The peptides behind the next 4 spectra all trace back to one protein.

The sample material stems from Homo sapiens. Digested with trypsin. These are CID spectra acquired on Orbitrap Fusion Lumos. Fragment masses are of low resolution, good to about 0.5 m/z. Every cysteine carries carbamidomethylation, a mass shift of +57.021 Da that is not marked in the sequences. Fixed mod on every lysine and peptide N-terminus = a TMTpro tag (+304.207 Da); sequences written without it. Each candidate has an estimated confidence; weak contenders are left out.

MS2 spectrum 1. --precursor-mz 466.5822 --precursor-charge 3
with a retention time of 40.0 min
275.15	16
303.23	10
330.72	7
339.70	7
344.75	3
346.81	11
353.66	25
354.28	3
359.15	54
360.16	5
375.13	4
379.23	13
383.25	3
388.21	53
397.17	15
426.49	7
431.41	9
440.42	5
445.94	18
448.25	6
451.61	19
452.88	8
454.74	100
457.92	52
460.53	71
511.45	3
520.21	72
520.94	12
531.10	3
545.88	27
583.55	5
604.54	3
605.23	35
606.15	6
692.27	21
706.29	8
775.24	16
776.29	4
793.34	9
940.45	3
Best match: GNETSFVPSR
Match probability: 98%
Alternatives: -
Labelled peaks: 520.21 (b7++), 460.53 (p-H2O+++), 359.15 (y3), 388.21 (b5-H2O++ or y7-H2O++), 605.23 (y5 or b3), 353.66 (b4++), 692.27 (y6), 775.24 (b5-H2O or y7-H2O), 397.17 (y7++ or b5++), 346.81 (y6++), 303.23 (y5++), 793.34 (y7 or b5), 452.88 (y8-H2O++), 706.29 (b4), 448.25 (a2), 360.16 (y3 13C), 940.45 (b6)

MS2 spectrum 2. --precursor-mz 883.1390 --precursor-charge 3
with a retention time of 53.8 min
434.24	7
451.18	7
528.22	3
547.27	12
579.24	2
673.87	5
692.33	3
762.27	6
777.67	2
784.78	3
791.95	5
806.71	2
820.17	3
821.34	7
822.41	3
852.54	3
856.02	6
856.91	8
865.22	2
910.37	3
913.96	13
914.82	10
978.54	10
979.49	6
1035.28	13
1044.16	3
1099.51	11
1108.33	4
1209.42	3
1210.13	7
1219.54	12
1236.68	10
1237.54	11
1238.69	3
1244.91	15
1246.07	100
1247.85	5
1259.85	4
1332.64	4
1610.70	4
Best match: QEEEMQAKEDELQK
Match probability: 99%
Alternatives: -
Labelled peaks: 1035.28 (b12++), 913.96 (b10++), 978.54 (b11++), 856.91 (b9++), 821.34 (y4), 451.18 (y1), 434.24 (y1-NH3), 791.95 (b8++), 1108.33 (y13++), 692.33 (y3), 822.41 (y4 13C), 579.24 (y2)

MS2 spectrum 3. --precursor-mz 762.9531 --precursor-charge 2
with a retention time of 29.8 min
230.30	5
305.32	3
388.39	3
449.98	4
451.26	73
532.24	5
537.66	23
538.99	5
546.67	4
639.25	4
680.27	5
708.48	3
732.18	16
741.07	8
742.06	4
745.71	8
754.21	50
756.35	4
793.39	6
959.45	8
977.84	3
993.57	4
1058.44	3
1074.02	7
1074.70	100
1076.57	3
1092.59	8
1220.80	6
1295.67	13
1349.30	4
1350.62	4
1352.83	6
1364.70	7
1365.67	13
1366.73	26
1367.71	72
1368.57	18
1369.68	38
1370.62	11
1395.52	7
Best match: ARAELNDK
Match probability: 95%
Alternatives: -
Labelled peaks: 451.26 (y1), 754.21 (p-H2O++), 537.66 (b7++), 732.18 (b4), 959.45 (b6), 793.39 (y4), 680.27 (y3), 532.24 (b2), 993.57 (y6)

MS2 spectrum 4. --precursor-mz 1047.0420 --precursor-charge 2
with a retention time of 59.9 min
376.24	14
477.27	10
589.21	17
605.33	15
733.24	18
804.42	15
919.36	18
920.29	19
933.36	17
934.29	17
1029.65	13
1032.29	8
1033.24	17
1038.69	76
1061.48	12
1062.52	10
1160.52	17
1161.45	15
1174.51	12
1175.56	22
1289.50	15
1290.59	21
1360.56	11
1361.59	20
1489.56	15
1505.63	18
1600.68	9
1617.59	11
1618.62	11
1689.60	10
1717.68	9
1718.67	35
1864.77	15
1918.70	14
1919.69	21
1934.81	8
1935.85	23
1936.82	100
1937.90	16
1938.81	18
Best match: ATQQAEQLSNELATER
Match probability: 99%
Alternatives: -
Labelled peaks: 733.24 (b4), 919.36 (y8), 1160.52 (y10), 589.21 (y5), 933.36 (b6), 804.42 (b5), 605.33 (b3), 1161.45 (y10 13C), 1289.50 (y11), 376.24 (b1), 1174.51 (b8), 1061.48 (b7), 1360.56 (y12), 1062.52 (b7 13C), 477.27 (b2), 1600.68 (b12-NH3), 1717.68 (y15), 1032.29 (y9)

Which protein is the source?
Myosin-11 (MYH11, P35749).